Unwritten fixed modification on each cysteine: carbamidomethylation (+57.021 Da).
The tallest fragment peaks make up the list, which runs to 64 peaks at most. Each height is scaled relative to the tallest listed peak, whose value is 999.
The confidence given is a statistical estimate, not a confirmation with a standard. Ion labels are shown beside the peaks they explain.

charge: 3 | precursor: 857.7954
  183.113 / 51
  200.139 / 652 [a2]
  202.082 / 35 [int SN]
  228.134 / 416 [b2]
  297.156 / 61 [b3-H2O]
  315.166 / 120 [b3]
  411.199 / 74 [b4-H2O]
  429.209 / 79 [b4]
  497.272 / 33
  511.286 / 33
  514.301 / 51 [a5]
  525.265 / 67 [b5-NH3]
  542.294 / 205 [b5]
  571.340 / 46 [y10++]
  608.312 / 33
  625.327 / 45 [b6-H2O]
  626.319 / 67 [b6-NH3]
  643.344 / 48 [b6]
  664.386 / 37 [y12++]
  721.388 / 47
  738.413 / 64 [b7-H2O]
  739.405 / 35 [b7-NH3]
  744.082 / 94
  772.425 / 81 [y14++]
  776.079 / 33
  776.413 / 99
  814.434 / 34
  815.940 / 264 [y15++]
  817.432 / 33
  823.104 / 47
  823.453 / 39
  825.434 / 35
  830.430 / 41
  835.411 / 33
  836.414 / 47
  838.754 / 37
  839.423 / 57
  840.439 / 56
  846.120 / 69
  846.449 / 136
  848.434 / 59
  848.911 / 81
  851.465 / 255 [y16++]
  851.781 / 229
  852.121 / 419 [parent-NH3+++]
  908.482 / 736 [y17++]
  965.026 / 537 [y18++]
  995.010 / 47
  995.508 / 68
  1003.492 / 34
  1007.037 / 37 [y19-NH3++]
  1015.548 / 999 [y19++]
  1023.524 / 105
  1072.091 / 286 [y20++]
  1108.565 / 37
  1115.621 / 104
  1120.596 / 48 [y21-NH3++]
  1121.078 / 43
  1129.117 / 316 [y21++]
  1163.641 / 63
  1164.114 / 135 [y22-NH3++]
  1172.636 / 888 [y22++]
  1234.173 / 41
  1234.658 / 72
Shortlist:
#1 NLSNLTINASSESVSPLSEALLRR | very likely, 90%
Mods: none; Chemical formula: C108H187N33O39; Calculated mass: 2570.3664 Da; Precursor error: -0.8 ppm; Intensity explained: 77%; Bonds covered: 11 of 23

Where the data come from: Experimental condition: run type: standard. How were the ions fragmented? By HCD. Source: synthetic peptides.